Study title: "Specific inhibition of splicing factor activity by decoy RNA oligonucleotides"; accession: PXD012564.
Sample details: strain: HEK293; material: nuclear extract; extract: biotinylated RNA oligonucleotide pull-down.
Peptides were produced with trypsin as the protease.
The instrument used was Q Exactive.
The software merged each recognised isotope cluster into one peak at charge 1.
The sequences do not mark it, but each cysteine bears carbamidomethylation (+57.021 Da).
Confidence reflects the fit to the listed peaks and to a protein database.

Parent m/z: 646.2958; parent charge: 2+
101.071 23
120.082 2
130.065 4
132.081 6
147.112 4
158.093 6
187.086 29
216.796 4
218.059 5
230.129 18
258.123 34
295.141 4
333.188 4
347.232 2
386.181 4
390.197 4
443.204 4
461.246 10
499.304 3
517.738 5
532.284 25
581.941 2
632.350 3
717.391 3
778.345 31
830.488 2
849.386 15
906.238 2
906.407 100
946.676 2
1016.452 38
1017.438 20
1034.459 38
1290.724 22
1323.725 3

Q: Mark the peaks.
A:
333.188  y_3 +ASR
461.246  y_5 +GA
532.284  y_6 +A
778.345  y_8 +MD
849.386  y_9 +A
906.407  y_10 +G
1034.459  y_11 +Q
517.738  y_11 2+
258.123  b_2 +AW
386.181  b_3 +Q
443.204  b_4 +G
158.093  y_1-NH3
1016.452  y_11-H2O
1017.438  y_11-NH3
230.129  a_2
101.071  Imm-Q

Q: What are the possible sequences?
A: AWQGAMDAGAASR [99%]